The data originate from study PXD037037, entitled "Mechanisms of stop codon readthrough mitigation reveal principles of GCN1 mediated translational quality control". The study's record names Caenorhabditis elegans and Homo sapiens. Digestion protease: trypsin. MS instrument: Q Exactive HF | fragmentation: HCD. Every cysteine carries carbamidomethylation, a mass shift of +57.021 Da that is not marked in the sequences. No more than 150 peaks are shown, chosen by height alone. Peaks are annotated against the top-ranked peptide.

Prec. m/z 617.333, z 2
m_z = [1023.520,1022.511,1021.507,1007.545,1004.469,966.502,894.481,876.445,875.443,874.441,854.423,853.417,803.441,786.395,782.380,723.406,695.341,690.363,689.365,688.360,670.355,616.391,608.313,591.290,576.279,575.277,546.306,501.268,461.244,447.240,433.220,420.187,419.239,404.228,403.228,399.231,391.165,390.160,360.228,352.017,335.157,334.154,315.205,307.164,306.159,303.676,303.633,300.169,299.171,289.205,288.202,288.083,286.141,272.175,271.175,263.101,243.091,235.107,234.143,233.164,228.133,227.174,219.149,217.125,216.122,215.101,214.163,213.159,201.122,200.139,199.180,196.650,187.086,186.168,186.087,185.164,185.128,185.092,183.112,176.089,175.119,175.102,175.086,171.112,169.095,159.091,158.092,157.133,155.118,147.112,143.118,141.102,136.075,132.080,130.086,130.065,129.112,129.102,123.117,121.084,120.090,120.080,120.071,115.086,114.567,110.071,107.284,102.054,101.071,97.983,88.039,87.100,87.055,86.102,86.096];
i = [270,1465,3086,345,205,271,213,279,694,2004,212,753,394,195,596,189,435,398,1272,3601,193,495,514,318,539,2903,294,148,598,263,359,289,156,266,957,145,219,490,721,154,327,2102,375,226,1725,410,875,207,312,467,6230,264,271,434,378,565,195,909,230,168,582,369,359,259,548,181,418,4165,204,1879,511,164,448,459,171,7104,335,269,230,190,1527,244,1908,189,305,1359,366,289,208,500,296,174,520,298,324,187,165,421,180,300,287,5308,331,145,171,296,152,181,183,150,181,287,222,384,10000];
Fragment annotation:
86.096  imm(L/I)
87.100  imm(L/I) M+1
88.039  imm(D)
120.080  imm(F)
121.084  imm(F) M+1
129.112  imm(R)
143.118  internal-LG-CO
158.092  y1-NH3
159.091  imm(W)
171.112  internal-LG
175.119  y1
185.164  a2
186.168  a2 M+1
213.159  b2
214.163  b2 M+1
271.175  y2-NH3
272.175  internal-WL-CO
286.141  internal-LGD
288.083  internal-GDD
288.202  y2
289.205  y2 M+1
300.169  internal-WL
306.159  internal-FW-CO
307.164  internal-FW-CO M+1
334.154  internal-FW
335.157  internal-FW M+1
360.228  b3
403.228  y3
404.228  y3 M+1
433.220  internal-VFW
447.240  internal-FWL
546.306  b4
575.277  y5
576.279  y5 M+1
670.355  y6-H2O
688.360  y6
689.365  y6 M+1
690.363  y6 M+2
874.441  y7
875.443  y7 M+1
876.445  y7 M+2
1021.507  y8
1022.511  y8 M+1
1023.520  y8 M+2
First choice: IVFWLGDDLR
ID confidence: 99%
Molecular formula: C59H88N14O15
Calculated mass: 1232.6554 Da
Backbone bonds with an ion: 7 of 9
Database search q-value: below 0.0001
Protein match: Twinkle mtDNA helicase (TWNK, Q96RR1)
Organism: Homo sapiens
Precursor neutral mass: 1232.651 Da